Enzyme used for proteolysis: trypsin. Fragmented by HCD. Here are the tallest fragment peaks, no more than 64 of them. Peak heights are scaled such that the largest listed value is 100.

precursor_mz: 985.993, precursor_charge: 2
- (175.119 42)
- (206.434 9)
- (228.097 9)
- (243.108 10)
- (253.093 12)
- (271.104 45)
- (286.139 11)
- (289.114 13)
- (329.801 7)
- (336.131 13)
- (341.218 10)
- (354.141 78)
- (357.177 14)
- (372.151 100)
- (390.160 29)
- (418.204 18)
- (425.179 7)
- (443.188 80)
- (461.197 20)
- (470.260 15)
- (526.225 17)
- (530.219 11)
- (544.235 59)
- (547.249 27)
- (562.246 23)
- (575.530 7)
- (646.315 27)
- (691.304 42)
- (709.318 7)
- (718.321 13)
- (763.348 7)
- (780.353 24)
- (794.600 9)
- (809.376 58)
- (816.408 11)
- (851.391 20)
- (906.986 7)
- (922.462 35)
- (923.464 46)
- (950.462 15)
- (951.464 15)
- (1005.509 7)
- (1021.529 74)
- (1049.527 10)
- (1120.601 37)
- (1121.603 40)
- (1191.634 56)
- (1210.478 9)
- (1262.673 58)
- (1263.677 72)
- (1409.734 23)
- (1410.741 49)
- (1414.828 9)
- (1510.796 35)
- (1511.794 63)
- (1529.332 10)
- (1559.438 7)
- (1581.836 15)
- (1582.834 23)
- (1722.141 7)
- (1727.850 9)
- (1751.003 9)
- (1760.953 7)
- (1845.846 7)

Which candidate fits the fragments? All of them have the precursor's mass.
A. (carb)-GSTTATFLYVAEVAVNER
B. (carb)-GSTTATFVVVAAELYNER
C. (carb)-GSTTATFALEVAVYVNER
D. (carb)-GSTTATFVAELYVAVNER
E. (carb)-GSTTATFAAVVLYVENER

The answer is E. Match counts for b and y ions: 12 for A, 11 for B, 13 for C, 11 for D and 22 for E.

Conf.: 0.99
Marked peaks: 175.119: y1; 271.104: b3-18; 289.114: b3; 341.218: AAVV internal; 372.151: b4-18; 390.160: b4; 418.204: y3; 443.188: b5-18; 461.197: b5; 530.219: y4-17; 544.235: b6-18; 547.249: y4; 562.246: b6; 646.315: y5; 691.304: b7-18; 709.318: b7; 780.353: b8; 809.376: y6; 851.391: b9; 922.462: y7; 950.462: b10; 951.464: b10 isotope; 1021.529: y8; 1049.527: b11; 1120.601: y9; 1121.603: y9 isotope; 1191.634: y10; 1262.673: y11; 1263.677: y11 isotope; 1409.734: y12; 1510.796: y13; 1511.794: y13 isotope; 1581.836: y14; 1582.834: y14 isotope